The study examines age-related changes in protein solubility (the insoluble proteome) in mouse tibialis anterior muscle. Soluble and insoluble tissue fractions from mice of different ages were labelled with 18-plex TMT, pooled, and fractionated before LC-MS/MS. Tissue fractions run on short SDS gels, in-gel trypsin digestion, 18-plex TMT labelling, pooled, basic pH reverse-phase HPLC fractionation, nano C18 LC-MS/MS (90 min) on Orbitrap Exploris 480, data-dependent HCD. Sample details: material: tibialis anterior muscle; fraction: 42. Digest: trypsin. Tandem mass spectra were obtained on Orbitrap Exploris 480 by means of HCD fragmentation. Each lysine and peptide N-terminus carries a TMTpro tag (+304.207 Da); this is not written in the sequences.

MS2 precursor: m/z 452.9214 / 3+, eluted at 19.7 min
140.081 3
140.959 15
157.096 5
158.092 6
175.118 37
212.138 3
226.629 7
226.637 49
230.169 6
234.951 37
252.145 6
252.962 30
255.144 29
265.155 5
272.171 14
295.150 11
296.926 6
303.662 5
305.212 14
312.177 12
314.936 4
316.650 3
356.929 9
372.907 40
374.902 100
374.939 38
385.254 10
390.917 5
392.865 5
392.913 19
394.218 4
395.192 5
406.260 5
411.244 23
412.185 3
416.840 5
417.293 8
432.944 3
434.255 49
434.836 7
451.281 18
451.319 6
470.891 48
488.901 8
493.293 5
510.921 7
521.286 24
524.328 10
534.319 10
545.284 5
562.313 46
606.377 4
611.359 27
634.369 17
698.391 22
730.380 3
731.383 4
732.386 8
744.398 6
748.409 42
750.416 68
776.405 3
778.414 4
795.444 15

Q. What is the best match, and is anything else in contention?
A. EQPSSIVHR - 99%

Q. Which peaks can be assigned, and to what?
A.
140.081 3 unknown
140.959 15 unknown
157.096 5 unknown
158.092 6 y1-NH3
175.118 37 y1
212.138 3 unknown
226.629 7 unknown
226.637 49 unknown
230.169 6 unknown
234.951 37 unknown
252.145 6 unknown
252.962 30 unknown
255.144 29 unknown
265.155 5 unknown
272.171 14 unknown
295.150 11 y2-NH3
296.926 6 unknown
303.662 5 unknown
305.212 14 tag ion
312.177 12 y2
314.936 4 unknown
316.650 3 unknown
356.929 9 unknown
372.907 40 unknown
374.902 100 unknown
374.939 38 unknown
385.254 10 unknown
390.917 5 unknown
392.865 5 unknown
392.913 19 unknown
394.218 4 y3-NH3
395.192 5 unknown
406.260 5 a1
411.244 23 y3
412.185 3 unknown
416.840 5 unknown
417.293 8 unknown
432.944 3 unknown
434.255 49 b1
434.836 7 unknown
451.281 18 unknown
451.319 6 unknown
470.891 48 unknown
488.901 8 unknown
493.293 5 unknown
510.921 7 unknown
521.286 24 unknown
524.328 10 y4
534.319 10 a2
545.284 5 b2-NH3
562.313 46 b2
606.377 4 unknown
611.359 27 y5
634.369 17 unknown
698.391 22 y6
730.380 3 unknown
731.383 4 unknown
732.386 8 unknown
744.398 6 unknown
748.409 42 unknown
750.416 68 unknown
776.405 3 unknown
778.414 4 y7-NH3
795.444 15 y7